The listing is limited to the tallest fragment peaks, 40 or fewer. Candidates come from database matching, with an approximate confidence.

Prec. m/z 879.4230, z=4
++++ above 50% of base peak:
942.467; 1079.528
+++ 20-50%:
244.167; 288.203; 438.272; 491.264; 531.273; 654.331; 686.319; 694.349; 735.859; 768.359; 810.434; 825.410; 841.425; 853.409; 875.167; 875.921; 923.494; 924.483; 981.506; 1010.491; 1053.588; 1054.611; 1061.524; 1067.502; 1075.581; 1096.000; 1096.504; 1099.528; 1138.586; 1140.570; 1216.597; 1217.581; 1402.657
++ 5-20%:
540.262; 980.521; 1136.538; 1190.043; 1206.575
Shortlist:
1) YPIEHGIITNWDDMEK[Carbamidomethyl]IWHHTFYNELR, 10%
2) YPIEHGIITNWDDM[Carbamidomethyl]EKIWHHTFYNELR, 5%
3) YPIEHGIITNWDDME[Carbamidomethyl]KIWHHTFYNELR, 5%
4) YPIEHGIITNWDD[Carbamidomethyl]MEKIWHHTFYNELR, 5%
5) something unlisted, 75%
Same sequence; the site is what is uncertain.
Peak labels for the leading candidate:
- 942.47: y7
- 1079.53: y8
- 1096.50: y16^2+ iso1
- 288.20: y2
- 841.43: y6
- 1402.66: y10
- 1216.60: y9
- 1138.59: b10
- 694.35: y5
- 923.49: b8
- 654.33: y14^3+
- 1061.52: y8-H2O
- 875.17: prec-NH3^4+
- 1096.00: y16^2+
- 540.26: y8^2+

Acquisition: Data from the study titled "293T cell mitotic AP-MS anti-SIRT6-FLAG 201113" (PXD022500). Organism: Homo sapiens. Conditions of this sample: strain: HEK293T; material: cells; treatment: paclitaxel (mitotic arrest); time: mitosis; medium: DMEM with 10% fetal bovine serum; extract: anti-FLAG immunoprecipitation, in-gel digest. The protease used was trypsin. Instrument used: Q Exactive HF. Fragmentation used: HCD.